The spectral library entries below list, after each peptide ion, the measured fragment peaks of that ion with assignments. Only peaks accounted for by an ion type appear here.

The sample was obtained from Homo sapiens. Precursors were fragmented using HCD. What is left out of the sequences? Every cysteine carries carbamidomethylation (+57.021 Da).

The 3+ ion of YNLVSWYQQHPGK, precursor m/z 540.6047
136.076 : 100 immonium Y
278.113 : 36 b2
301.187 : 26 y3
857.427 : 25 y7
159.092 : 23 immonium W
129.102 : 22 y1-H2O
274.118 : 16 SW internal
565.772 : 15 y9(2+)
110.072 : 15 immonium H
246.124 : 15 SW-CO internal
1130.539 : 13 y9
250.118 : 12 a2
147.113 : 11 y1
185.165 : 11 LV-CO internal
200.139 : 10 NL-CO internal
694.363 : 9 y6
391.198 : 9 b3
261.087 : 8 b2-NH3
204.135 : 7 y2
213.160 : 6 LV internal
438.245 : 6 y4
513.743 : 6 y8-NH3(2+)
1044.505 : 6 y8 isotope
130.086 : 6 y1-NH3
522.258 : 5 y8(2+)
327.203 : 5 NLV internal
228.135 : 5 NL internal
677.341 : 5 y6-NH3
615.308 : 5 y10(2+)
1043.503 : 5 y8
557.248 : 4 YQQH internal
490.262 : 4 b4
429.218 : 2 y7(2+)
671.850 : 2 y11(2+)
235.119 : 2 HP internal
420.236 : 2 y4-H2O
Reliability: near certain, 99%